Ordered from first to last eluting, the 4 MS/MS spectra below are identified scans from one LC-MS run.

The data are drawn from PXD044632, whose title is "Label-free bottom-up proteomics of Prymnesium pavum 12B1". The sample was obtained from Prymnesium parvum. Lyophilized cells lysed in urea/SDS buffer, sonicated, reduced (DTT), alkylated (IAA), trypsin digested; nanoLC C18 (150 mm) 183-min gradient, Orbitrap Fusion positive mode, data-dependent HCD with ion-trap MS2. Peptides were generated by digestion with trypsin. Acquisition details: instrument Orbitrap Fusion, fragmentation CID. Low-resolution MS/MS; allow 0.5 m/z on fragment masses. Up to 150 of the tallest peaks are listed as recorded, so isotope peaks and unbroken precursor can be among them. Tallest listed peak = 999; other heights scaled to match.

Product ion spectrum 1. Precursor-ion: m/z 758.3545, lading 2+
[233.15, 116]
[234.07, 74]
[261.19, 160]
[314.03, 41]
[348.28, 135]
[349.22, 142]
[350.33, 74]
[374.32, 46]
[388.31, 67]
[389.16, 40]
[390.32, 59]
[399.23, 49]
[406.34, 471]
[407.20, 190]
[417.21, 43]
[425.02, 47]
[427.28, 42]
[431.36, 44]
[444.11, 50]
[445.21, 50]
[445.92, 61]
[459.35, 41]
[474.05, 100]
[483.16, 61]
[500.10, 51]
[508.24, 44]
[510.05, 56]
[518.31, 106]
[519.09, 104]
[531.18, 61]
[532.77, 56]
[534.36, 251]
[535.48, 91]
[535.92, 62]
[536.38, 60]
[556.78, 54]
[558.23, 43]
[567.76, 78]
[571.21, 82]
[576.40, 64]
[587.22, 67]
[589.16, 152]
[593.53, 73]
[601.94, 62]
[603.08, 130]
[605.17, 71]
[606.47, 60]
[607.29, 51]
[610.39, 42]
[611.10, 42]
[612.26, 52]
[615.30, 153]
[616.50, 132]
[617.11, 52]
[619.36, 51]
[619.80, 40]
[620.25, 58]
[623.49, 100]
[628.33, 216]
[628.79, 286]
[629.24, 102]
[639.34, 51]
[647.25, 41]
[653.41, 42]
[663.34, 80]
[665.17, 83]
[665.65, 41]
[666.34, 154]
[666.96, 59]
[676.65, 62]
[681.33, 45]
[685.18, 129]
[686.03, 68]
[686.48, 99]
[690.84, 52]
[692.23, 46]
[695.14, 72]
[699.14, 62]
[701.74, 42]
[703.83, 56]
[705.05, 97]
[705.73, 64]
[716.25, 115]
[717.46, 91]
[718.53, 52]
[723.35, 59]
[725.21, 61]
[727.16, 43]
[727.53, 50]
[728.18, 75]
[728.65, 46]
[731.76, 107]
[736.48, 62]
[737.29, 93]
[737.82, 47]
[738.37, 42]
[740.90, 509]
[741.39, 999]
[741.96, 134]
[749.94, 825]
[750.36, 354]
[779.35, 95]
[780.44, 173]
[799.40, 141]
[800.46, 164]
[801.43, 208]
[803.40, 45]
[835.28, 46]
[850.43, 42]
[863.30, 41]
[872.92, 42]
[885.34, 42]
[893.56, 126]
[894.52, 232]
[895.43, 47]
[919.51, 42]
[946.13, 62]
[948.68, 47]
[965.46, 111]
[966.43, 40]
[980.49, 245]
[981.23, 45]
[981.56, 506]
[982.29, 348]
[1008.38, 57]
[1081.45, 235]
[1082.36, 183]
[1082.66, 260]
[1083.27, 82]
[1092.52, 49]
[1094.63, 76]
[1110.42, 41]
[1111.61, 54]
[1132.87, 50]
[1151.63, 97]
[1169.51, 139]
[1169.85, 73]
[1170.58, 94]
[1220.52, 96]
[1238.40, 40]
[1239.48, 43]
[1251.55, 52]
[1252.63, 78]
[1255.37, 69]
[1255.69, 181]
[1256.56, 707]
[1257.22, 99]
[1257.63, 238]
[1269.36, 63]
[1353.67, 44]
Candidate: FLSSTSNNMQGTTK
Conf.: 0.99
Precursor error: -6.0 ppm; Cleavages seen: 11 of 13; Order not fixed by the main ion series: T12-K14
Explained peaks:
406.34 → y4
982.29 → b9
534.36 → y5
980.49 → y9
1081.45 → y10
628.33 → y12^2
1082.36 → y10 13C
1255.69 → y12
261.19 → b2
349.22 → y3
348.28 → b3
685.18 → y13^2
893.56 → y8
233.15 → a2
965.46 → b9-NH3
518.31 → b5-H2O
623.49 → b6
1151.63 → y11-NH3
779.35 → y7
737.29 → b7
535.48 → y5 13C
665.17 → y6
1251.55 → b12-NH3
1092.52 → b10-H2O
508.24 → a5
417.21 → b4-H2O
1110.42 → b10
966.43 → b9-NH3 13C

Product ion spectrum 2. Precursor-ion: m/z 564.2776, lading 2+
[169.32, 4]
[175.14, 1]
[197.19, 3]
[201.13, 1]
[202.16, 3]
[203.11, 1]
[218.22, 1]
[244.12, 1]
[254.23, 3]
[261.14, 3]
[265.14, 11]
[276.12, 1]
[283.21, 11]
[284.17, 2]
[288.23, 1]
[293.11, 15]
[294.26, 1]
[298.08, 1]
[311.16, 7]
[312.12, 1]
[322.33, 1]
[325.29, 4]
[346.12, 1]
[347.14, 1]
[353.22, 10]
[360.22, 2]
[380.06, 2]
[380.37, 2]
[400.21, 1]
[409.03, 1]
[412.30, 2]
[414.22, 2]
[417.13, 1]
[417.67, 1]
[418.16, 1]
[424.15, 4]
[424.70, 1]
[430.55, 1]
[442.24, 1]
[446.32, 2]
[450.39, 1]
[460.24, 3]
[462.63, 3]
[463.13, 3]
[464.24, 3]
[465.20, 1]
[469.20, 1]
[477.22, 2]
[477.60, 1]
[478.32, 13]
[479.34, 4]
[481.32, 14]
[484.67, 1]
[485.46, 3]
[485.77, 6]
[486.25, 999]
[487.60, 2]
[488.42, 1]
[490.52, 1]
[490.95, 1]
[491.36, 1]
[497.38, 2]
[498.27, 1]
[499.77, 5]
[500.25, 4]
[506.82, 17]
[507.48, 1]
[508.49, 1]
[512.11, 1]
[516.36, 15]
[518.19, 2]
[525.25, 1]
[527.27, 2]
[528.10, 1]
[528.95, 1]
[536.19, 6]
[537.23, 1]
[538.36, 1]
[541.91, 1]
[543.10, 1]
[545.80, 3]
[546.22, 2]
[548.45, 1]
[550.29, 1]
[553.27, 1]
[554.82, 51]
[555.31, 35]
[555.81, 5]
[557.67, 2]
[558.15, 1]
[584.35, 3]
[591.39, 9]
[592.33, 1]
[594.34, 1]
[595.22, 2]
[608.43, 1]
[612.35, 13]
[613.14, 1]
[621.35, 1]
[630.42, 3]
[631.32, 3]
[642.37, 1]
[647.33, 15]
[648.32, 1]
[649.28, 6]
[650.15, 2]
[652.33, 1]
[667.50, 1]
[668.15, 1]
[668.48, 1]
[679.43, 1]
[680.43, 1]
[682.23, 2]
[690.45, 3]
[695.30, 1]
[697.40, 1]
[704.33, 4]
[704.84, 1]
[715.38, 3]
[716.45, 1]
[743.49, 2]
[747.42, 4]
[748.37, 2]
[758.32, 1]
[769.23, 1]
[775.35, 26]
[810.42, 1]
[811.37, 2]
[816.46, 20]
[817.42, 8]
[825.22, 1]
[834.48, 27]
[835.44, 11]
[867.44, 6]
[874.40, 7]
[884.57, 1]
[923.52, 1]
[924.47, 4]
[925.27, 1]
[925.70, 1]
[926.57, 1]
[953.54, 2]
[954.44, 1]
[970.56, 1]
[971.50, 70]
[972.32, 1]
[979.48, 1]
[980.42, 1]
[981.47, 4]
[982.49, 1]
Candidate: GVPVYMGYNK
Conf.: 0.90
Precursor error: -6.6 ppm; Cleavages seen: 2 of 9; Order not fixed by the main ion series: G1-V2, P3-V4, Y5-K10
Explained peaks:
486.25 → y8^2
971.50 → y8
555.31 → prec-H2O^2
775.35 → y6
972.32 → y8 13C

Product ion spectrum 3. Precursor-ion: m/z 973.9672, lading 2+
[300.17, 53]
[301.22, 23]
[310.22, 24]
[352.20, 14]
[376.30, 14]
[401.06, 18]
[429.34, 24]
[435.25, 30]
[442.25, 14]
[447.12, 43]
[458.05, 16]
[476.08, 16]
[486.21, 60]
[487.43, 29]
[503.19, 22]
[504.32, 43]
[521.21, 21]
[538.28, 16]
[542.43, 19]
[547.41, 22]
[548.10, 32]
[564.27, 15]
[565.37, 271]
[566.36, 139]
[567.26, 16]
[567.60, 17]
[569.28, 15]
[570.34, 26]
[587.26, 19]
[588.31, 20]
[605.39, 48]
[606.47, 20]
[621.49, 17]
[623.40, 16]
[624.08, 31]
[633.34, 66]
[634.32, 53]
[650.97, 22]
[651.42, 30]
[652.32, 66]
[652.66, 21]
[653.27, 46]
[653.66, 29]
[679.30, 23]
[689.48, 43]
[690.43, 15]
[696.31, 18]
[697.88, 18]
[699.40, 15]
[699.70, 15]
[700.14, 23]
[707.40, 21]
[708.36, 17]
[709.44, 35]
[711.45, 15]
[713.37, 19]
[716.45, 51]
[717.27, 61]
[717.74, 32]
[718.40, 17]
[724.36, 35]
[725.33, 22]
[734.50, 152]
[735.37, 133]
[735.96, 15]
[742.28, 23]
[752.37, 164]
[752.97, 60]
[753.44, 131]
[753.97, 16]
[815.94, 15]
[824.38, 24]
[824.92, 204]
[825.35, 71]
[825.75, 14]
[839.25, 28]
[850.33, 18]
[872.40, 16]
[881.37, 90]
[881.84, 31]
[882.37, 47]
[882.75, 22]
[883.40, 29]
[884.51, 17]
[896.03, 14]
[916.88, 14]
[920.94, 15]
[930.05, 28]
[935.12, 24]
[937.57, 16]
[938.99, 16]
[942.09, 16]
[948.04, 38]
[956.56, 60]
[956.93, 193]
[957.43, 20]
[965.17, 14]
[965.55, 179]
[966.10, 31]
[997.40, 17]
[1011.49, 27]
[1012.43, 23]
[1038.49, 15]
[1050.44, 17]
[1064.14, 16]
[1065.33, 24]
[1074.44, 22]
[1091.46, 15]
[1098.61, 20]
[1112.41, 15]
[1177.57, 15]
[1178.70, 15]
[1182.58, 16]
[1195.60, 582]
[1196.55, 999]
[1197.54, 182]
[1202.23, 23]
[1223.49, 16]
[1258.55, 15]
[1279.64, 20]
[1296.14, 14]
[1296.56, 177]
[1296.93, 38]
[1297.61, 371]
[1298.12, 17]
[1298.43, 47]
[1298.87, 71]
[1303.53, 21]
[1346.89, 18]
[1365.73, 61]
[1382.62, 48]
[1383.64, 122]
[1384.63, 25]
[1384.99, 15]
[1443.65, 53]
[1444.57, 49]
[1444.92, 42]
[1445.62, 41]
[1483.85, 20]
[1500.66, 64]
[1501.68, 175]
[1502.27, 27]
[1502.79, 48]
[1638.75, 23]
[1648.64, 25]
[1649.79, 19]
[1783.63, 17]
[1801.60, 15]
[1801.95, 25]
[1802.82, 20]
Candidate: SVLFGFTPSEETSPGTYK
Conf.: 0.99
Precursor error: -5.7 ppm; Cleavages seen: 11 of 17; Order not fixed by the main ion series: S1-V2, P8-S9, E11-T12, P14-T16, Y17-K18
Explained peaks:
1195.60 → y11
565.37 → y5
1296.56 → y12
752.37 → b7
734.50 → b7-H2O
881.37 → y16^2
633.34 → b6-H2O
652.32 → y6
1500.66 → y14
486.21 → b5-H2O
300.17 → b3
1443.65 → y13
1444.57 → y13 13C
1382.62 → b13
882.37 → y8
504.32 → b5
724.36 → a7
651.42 → b6
1011.49 → y9
429.34 → b4-H2O
824.38 → y15^2
310.22 → y2
1279.64 → y12-NH3

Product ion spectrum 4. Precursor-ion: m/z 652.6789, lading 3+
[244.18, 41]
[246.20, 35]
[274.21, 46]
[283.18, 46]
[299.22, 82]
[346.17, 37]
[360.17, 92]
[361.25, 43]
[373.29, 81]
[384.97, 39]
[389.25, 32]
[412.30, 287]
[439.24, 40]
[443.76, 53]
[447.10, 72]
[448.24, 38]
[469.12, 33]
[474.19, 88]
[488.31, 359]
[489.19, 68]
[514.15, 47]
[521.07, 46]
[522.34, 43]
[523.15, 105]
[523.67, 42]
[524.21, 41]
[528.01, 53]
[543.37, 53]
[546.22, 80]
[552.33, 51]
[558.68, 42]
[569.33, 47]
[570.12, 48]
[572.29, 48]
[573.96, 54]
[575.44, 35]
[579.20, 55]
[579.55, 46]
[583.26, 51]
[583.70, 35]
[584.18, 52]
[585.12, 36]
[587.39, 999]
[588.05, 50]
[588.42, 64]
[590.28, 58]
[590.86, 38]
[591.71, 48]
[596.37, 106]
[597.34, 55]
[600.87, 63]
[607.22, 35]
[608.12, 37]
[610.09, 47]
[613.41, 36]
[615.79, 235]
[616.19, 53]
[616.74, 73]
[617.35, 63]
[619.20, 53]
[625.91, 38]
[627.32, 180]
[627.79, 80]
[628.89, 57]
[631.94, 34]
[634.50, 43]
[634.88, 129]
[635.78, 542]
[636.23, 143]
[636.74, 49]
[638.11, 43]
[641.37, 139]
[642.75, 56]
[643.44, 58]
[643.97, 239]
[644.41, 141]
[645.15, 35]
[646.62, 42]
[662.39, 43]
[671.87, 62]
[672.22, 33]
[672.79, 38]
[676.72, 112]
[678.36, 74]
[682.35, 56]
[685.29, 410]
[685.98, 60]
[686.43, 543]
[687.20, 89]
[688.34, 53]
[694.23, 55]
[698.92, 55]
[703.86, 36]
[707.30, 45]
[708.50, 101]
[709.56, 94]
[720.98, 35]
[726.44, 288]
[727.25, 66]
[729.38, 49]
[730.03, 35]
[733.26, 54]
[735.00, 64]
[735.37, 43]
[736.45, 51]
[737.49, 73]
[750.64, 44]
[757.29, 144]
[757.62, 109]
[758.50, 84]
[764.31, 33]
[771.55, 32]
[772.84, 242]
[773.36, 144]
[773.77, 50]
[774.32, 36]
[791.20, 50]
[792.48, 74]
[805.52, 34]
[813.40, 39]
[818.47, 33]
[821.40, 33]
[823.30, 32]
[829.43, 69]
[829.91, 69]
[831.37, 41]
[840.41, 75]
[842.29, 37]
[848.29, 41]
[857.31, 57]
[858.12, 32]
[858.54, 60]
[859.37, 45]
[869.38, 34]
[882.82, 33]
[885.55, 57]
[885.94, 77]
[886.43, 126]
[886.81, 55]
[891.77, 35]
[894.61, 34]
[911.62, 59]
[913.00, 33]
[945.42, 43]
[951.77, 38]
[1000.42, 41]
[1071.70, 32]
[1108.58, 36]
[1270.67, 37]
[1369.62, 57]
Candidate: GQLISNINAC(+57.02)QAVVDVVR
Conf.: 0.99
Precursor error: -5.6 ppm; Cleavages seen: 14 of 17; Order not fixed by the main ion series: G1-Q2, S5-N6, V17-R18
Explained peaks:
587.39 → y5
686.43 → y6
635.78 → b12^2
685.29 → b13^2
488.31 → y4
726.44 → b7
412.30 → b4
772.84 → y14^2
615.79 → y11^2
886.43 → y16^2
757.62 → y7
596.37 → b6-NH3
523.15 → y9^2
708.50 → b7-H2O
299.22 → b3
373.29 → y3
840.41 → b8
489.19 → y4 13C
727.25 → b7 13C
911.62 → b9
885.55 → y8
1369.62 → b13
597.34 → b6-NH3 13C
274.21 → y2
1270.67 → b12
613.41 → b6